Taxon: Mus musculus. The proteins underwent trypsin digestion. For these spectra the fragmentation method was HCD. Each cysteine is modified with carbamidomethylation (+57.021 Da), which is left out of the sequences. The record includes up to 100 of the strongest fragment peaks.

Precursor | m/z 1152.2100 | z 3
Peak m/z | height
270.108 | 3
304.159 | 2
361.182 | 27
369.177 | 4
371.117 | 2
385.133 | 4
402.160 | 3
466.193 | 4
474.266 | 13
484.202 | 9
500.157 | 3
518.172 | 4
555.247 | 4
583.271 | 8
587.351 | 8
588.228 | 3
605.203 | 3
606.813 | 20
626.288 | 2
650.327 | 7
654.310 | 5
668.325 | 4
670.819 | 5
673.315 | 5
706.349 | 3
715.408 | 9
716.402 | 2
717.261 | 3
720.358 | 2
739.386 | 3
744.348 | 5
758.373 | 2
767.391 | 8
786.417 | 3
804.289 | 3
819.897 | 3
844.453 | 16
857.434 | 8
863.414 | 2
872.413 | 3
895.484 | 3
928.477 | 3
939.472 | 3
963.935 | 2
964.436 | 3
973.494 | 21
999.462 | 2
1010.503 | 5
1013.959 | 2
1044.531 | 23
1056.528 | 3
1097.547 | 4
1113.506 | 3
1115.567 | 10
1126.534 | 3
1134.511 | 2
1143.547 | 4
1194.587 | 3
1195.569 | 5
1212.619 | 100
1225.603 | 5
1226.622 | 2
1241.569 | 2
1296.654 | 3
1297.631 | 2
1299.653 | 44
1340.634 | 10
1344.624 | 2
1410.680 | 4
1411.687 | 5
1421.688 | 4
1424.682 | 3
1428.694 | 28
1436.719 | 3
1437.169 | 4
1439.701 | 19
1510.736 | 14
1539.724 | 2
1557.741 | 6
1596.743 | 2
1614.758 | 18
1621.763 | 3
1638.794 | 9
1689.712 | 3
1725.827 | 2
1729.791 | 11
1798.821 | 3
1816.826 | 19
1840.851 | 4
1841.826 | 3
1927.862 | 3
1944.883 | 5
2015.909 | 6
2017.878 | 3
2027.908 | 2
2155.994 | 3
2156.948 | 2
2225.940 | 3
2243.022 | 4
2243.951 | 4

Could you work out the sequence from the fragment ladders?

Precursor record: m/z 1152.2100 | charge 3+ | neutral mass 3453.608 Da.

y ladder as read from the C-terminus, with water plus a proton (19.018) as the base:
y2 304.159: +285.141 = possibly E + R, or V + W (order not shown)
y3 361.182: +57.023 = G
y4 474.266: +113.084 = L/I
y5 587.351: +113.085 = L/I
y6 715.408: +128.057 = Q
y7 844.453: +129.045 = E
y8 973.494: +129.041 = E
y9 1044.531: +71.037 = A
y10 1115.567: +71.036 = A
y11 1212.619: +97.052 = P
y12 1299.653: +87.034 = S
y13 1428.694: +129.041 = E
y14 1557.741: +129.047 = E
y15 1614.758: +57.017 = G
y16 1729.791: +115.033 = D
y17 1816.826: +87.035 = S
y18 1944.883: +128.057 = Q
y19 2015.909: +71.026 = A
From the final y ion to the full peptide (MH+): 1438.71 = an unresolved gap

b ions, from the N-terminus, starting at a proton (1.007):
b 369.177: +368.170 = an unresolved gap
b 484.202: +115.025 = D
b 583.271: +99.069 = V
b 654.310: +71.039 = A
b 767.391: +113.081 = L/I
b 895.484: +128.093 = K
b 1010.503: +115.019 = D
b 1097.547: +87.044 = S
b 1340.634: +243.087 = possibly D + Q, or E + N, or G + W (order not shown)
b 1439.701: +99.067 = V
b 1510.736: +71.035 = A
b 1638.794: +128.058 = Q
b 1725.827: +87.033 = S
b 1840.851: +115.024 = D

Putting the steps together: [368.170 Da]DVALKDS[243.087 Da]VAQSDGEESPAAEEQLLG[285.141 Da]. This is not a full sequence. L = Leu or Ile.

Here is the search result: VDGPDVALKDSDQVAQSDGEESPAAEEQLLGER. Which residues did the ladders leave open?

Gap 368.170 -> VDGP (368.170)
Gap 243.087 -> DQ (243.086)
Gap 285.141 -> ER (285.144)
Its calculated mass is 3453.602 Da, and the precursor gives 3453.608.

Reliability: 99%
Assigned peaks: 304.159: y2, 361.182: y3, 474.266: y4, 587.351: y5, 715.408: y6, 844.453: y7, 973.494: y8, 1044.531: y9, 1115.567: y10, 1212.619: y11, 606.813: y11 2+, 1299.653: y12, 650.327: y12 2+, 1428.694: y13, 1557.741: y14, 1614.758: y15, 1729.791: y16, 1816.826: y17, 1944.883: y18, 2015.909: y19, 1344.624: y25 2+, 369.177: b4, 484.202: b5, 583.271: b6, 654.310: b7, 767.391: b8, 895.484: b9, 1010.503: b10, 1097.547: b11, 1340.634: b13, 670.819: b13 2+, 1439.701: b14, 720.358: b14 2+, 1510.736: b15, 1638.794: b16, 819.897: b16 2+, 1725.827: b17, 863.414: b17 2+, 1840.851: b18, 1013.959: b20 2+, 1241.569: b25 2+, 1410.680: y13-H2O, 1539.724: y14-H2O, 1596.743: y15-H2O, 1798.821: y17-H2O, 1927.862: y18-NH3, 963.935: y18-H2O 2+, 964.436: y18-NH3 2+, 999.462: y19-H2O 2+, 466.193: b5-H2O, 1421.688: b14-H2O, 1621.763: b16-NH3, 270.108: int DGP, 385.133: int DGPD, 402.160: int AQSD, 1411.687: y13-H2O iso1